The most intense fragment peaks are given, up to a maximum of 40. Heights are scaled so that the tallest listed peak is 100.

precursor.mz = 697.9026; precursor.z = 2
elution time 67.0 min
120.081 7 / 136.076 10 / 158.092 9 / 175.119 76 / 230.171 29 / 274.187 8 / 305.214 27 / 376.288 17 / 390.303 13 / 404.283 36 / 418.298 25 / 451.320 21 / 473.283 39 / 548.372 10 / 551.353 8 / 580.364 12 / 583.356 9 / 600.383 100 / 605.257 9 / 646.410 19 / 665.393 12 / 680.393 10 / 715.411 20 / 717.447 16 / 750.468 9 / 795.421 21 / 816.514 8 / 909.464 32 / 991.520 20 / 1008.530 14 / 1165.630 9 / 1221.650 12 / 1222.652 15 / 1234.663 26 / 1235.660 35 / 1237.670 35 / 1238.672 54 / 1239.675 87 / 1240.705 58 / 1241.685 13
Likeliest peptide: (+304.21)-VFEDNVLVR
Confidence: high
Elemental formula: C57[13C]7H104N14[15N]2O18
Monoisotopic mass: 1393.7890 Da
Error: +1.2 ppm
Explained intensity: 42%
Bond coverage: 8 of 8
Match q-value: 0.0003
Precursor neutral mass: 1393.791 Da
Residues the ladder does not order: none
Matched peaks:
imm(F)	120.081
y1-NH3	158.092
y1	175.119
y2	274.187
cleaved tag	305.214
a1	376.288
b1	404.283
b2	551.353
y5-NH3	583.356
y5	600.383
b3	680.393
y6	715.411
b4	795.421
b5	909.464
y8	991.520
b6	1008.530
Looks chimeric with: (+304.21)-ILDAVEK(+304.21) [z=2] - y1 451.320, y2 580.364, b3 646.410, b4 717.447, y4 750.468, b5 816.514

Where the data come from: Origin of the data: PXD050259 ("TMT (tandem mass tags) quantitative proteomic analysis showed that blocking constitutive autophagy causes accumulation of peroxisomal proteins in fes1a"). The sample under study is from Arabidopsis thaliana. Digested with trypsin. MS2 spectra: HCD, acquired on Q Exactive HF.